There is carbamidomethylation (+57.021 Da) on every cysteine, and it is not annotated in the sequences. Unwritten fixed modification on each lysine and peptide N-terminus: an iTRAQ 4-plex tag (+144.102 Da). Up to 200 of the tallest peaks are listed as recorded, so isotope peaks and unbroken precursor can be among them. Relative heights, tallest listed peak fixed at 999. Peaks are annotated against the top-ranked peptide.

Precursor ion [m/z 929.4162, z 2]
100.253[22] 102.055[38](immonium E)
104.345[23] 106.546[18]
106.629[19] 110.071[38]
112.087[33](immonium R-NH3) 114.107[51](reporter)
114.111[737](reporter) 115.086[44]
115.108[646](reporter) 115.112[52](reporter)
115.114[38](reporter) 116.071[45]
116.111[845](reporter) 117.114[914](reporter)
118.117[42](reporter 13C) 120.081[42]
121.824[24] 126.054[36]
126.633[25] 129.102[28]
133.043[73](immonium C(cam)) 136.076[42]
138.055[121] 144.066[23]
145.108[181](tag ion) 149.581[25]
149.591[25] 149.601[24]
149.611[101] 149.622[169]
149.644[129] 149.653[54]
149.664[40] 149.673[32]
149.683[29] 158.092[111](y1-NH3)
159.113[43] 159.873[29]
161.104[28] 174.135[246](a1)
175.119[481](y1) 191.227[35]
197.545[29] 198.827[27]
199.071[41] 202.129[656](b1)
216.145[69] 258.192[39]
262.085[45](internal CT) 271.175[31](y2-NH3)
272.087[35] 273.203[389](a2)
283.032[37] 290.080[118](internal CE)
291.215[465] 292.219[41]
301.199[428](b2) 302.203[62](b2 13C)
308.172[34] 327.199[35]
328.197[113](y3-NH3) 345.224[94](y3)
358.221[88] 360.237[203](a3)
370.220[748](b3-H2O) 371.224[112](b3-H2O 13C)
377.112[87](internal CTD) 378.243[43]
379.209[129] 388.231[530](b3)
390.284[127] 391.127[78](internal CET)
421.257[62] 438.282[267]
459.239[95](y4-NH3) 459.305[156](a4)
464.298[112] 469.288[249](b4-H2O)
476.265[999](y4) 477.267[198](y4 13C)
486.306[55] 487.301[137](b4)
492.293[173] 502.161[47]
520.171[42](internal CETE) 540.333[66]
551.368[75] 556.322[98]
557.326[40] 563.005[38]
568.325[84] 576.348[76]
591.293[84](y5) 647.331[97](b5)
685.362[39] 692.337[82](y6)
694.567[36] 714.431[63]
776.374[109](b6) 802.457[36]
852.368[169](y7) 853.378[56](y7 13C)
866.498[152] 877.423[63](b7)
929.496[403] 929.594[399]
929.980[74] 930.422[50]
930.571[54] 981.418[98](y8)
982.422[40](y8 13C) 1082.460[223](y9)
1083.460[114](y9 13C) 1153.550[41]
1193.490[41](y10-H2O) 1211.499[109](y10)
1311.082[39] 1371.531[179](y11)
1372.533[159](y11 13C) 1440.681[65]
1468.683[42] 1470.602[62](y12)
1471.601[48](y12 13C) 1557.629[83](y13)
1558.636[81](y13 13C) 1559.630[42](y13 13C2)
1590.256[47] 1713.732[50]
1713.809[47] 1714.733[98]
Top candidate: GVSVCETECTDMGLR
Conf.: firm, 99%
Mods: only the fixed ones; Molecular formula: C70[13C]3H124N21[15N]O28S3; Precursor error: -0.5 ppm; Intensity explained: 69%; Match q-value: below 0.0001; Protein match: Mitochondrial amidoxime reducing component 2 (Mtarc2, Q922Q1); Measured neutral mass: 1856.818 Da; Residues whose order the peaks leave open: G13-L14

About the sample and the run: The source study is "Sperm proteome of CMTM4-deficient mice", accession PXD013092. Source species: Mus musculus. Conditions of this sample: material: sperm; itraq mix: Cmtm4 knockout and wild type. Proteolysis: trypsin. The experiment used Q Exactive as its mass spectrometer.